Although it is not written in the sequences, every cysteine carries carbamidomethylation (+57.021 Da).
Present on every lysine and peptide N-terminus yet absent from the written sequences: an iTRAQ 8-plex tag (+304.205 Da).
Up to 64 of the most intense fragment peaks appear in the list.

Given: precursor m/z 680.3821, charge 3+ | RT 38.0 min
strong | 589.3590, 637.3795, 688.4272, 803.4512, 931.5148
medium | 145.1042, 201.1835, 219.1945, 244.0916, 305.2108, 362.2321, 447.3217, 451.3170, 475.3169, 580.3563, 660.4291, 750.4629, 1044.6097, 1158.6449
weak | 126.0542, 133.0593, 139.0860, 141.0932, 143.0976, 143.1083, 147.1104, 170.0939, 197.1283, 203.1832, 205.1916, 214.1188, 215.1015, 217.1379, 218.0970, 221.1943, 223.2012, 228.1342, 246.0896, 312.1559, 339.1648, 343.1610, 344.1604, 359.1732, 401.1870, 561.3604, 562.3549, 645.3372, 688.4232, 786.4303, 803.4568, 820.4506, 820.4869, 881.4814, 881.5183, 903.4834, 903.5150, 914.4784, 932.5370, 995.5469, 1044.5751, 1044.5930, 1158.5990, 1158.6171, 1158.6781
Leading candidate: GLNVDQLNMLGEK
Conf.: high, 99%
Other candidates: nothing close
Modifications: only the fixed ones
Chemical formula: C74[13C]14H151N23[15N]2O27S
Calculated mass: 2038.1342 Da
Precursor mass error: -4.8 ppm
Cleavages seen: 12 of 12
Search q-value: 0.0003
Protein: Signal transducer and activator of transcription (STAT1, A0ABI7ZKF4)
Protein positions: 648-660
Taxon: Felis catus
Ion assignments:
internal NV: 214.1188
internal VD: 215.1015
internal NM-CO: 218.0970
internal LN: 228.1342
internal DQ: 244.0916
internal NM: 246.0896
tag ion: 305.2108
internal VDQ: 343.1610
internal LNM: 359.1732
b1: 362.2321
a2: 447.3217
y1: 451.3170
b2: 475.3169
a3: 561.3604
y2-H2O: 562.3549
y2: 580.3563
b3: 589.3590
y3: 637.3795
a4: 660.4291
b4: 688.4272
y4: 750.4629
b5-NH3: 786.4303
b5: 803.4568
a6: 903.5150
b6-NH3: 914.4784
b6: 931.5148
y6: 995.5469
b7: 1044.5930
b8: 1158.6449

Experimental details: This one is from Felis catus. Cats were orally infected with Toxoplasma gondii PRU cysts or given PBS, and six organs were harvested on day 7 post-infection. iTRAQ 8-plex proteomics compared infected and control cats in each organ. The sample: time: 7 days post-infection. Digestion protease: trypsin. Data acquired on TripleTOF 5600.